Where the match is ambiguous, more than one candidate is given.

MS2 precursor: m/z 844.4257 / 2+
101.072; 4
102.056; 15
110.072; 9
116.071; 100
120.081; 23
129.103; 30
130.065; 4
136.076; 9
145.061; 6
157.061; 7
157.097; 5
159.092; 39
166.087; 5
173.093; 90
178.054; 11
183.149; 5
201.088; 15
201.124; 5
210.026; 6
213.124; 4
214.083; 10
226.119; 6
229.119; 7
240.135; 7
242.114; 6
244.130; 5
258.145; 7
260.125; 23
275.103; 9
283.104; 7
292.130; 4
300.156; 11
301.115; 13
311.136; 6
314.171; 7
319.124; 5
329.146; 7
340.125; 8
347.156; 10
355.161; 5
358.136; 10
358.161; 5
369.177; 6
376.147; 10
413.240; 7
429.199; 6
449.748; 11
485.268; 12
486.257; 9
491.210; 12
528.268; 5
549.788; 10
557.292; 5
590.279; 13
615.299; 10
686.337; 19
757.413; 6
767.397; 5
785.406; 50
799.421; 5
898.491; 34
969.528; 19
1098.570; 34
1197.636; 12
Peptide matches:
- KEEVEAVIAEVGSSSGP (99%)
Modifications: none
Precursor error: +3.3 ppm
Intensity explained: 74%
Backbone bonds with an ion: 13 of 16
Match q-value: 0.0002
Precursor neutral mass: 1686.837 Da
Residues the ladder does not order: K1-E2, E3-V4, G12-S13
Fragment annotation: y1 = 116.071; y2 = 173.093; b7 = 785.406; b8 = 898.491; b10 = 1098.570; internal VG-CO = 129.103; y3 = 260.125; b6 = 686.337; b9 = 969.528; immonium E = 102.056; internal EA = 201.088; y7 = 590.279; b11 = 1197.636; b9^2+ = 485.268; y6 = 491.210; internal VEA = 300.156; b8^2+ = 449.748; b10^2+ = 549.788; b5 = 615.299; y4 = 347.156; b4 = 486.257; b2-H2O = 240.135; internal EAVI = 413.240; internal EV = 229.119; b2 = 258.145; internal IAE = 314.171; y4-H2O = 329.146; internal VGS-H2O = 226.119; internal GS = 145.061; a7 = 757.413; internal EVEA = 429.199; y3-H2O = 242.114; b3-H2O = 369.177; internal EV-CO = 201.124; b7-H2O = 767.397; internal GSSS = 319.124; internal VG = 157.097; internal VGS = 244.130; internal EEV = 358.161

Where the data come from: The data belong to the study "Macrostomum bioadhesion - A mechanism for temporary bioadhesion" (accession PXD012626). The sample is from Macrostomum lignano. The digest was prepared with Lys-N. Acquisition: HCD on Q Exactive.